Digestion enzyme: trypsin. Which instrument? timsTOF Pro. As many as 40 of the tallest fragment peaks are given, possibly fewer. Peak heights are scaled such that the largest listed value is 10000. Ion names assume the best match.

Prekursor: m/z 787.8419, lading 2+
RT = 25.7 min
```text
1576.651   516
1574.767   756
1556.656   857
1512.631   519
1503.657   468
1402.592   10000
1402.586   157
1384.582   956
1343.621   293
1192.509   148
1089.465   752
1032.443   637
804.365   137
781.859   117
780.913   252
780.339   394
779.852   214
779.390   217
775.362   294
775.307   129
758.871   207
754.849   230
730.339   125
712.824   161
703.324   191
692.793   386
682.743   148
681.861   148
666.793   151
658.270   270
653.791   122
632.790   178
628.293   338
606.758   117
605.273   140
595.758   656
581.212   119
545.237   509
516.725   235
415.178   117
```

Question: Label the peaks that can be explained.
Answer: 415.178 internal TPDT | 516.725 y8++ | 545.237 y9++ | 595.758 y10++ | 628.293 y5 | 692.793 y12-H2O++ | 775.362 y6 | 1032.443 y8 | 1089.465 y9 | 1384.582 y12-H2O | 1402.592 y12

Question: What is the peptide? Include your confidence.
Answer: ATPDTGPC(+57.02)FGMHQR
Est. probability: 0.99

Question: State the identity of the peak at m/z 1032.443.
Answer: The peak at m/z 1032.443 is the ion y8, which here means the last 8 residues (PCFGMHQR), charge 1+.

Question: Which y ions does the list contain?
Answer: y5, y6, y8, y9, y10 and y12.

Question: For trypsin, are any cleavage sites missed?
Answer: None.